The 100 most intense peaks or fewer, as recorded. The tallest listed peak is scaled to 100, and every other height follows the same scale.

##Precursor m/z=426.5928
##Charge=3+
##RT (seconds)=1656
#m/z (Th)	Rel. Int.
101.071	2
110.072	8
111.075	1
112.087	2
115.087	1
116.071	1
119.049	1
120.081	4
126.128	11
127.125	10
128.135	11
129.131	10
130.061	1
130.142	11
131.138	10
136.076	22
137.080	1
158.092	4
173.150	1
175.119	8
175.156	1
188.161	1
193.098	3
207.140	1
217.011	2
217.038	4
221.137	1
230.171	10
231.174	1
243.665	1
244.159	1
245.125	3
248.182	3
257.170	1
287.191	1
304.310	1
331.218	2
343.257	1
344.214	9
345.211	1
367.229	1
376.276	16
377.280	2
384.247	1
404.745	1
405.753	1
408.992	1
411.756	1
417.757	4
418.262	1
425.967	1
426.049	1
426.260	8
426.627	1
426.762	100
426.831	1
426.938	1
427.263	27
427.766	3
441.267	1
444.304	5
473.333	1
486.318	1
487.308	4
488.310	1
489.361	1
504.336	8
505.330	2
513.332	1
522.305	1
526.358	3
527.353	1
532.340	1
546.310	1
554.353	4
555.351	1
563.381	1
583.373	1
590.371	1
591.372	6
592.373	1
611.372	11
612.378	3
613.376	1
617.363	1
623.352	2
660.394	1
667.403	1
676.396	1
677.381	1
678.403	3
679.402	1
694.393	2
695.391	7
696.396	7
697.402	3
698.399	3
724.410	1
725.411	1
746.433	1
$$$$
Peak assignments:
y1: 376.276
y2: 504.336
y3: 667.403
b1: 287.191
b2: 344.214
b3: 441.267
b4: 554.353
b5: 611.372
y2-NH3: 487.308
y2-NH3++: 244.159
a4: 526.358
a5: 583.373
imm. Q: 101.071
imm. Y: 136.076
tag ion: 230.171
reporter: 126.128
reporter: 127.125
reporter: 128.135
reporter: 129.131
reporter: 130.142
reporter: 131.138
imm. Y isotope: 137.080
tag ion isotope: 231.174
y1 isotope: 377.280
y2-NH3 isotope: 488.310
b4 isotope: 555.351
b5 isotope: 612.378
b5 2nd isotope: 613.376
Possible peptides:
- [+229.1629]-GGPLGYQK[+229.1629] (0.99)
Precursor error: +1.6 ppm | Share of listed intensity explained: 39% | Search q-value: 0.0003 | Source protein: ADAMTS-like protein 4 (Adamtsl4, Q4FZU4) | Position in protein: 456-463 | Precursor neutral mass: 1276.757 Da

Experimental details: Source organism: Rattus norvegicus. Experimental condition: material: adenohypophysis; multiplexed conditions: negative control and GnRH (gonadorelin) treated. The proteins underwent trypsin digestion. MS2 spectra: HCD, acquired on Q Exactive HF.